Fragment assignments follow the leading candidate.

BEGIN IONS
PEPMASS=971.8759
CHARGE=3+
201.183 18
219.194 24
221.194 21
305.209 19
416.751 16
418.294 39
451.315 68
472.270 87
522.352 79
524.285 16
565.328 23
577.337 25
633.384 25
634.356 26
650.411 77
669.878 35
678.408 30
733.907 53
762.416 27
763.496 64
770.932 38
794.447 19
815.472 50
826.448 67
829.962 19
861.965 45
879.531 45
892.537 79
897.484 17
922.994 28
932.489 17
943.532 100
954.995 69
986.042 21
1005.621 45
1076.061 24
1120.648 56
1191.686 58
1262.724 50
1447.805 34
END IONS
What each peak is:
m/z 451.315: y1 +K[iTRAQ8plex]
m/z 522.352: y2 +A
m/z 650.411: y3 +Q
m/z 763.496: y4 +I
m/z 892.537: y5 +E
m/z 1005.621: y6 +I
m/z 1120.648: y7 +D
m/z 1191.686: y8 +A
m/z 1262.724: y9 +A
m/z 1447.805: y11 +GQ
m/z 986.042: y17^2
m/z 418.294: b1 +[iTRAQ8plex]-I
m/z 565.328: b2 +M[Oxidation]
m/z 678.408: b3 +I
m/z 815.472: b4 +H
m/z 943.532: b5 +Q
m/z 472.270: b5^2
m/z 577.337: b7^2 +PL
m/z 634.356: b9^2 +GG
m/z 669.878: b10^2 +A
m/z 733.907: b11^2 +Q
m/z 762.416: b12^2 +G
m/z 826.448: b13^2 +Q
m/z 861.965: b14^2 +A
m/z 897.484: b15^2 +A
m/z 954.995: b16^2 +D
m/z 1076.061: b18^2 +IE
m/z 633.384: y3-NH3
m/z 879.531: b5-CH4SO
m/z 524.285: internal PLGGAQ
m/z 305.209: whole tag
Top candidate: [iTRAQ8plex]-IM[Oxidation]IHQPLGGAQGQAADIEIQAK[iTRAQ8plex]
Posterior probability: 99%
Mods: an iTRAQ 8-plex tag on the N-terminus, oxidation on M2 and an iTRAQ 8-plex tag on K22
Formula: C113[13C]14H213N35[15N]2O38S
Monoisotopic mass: 2912.6003 Da
Mass error: +1.9 ppm
Matched intensity: 88%
Bonds covered: 19 of 21
Protein: ATP-dependent Clp protease proteolytic subunit (PTTT1_LOCUS34714, A0A8J9X4G3)
Protein's organism: Phaeodactylum tricornutum
Precursor neutral mass: 2912.606 Da

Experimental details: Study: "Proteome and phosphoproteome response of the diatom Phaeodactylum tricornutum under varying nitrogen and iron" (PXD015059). Source organism: Phaeodactylum tricornutum. Experimental condition: material: cells. The peptides result from digestion with trypsin. Acquired on LTQ Orbitrap Velos.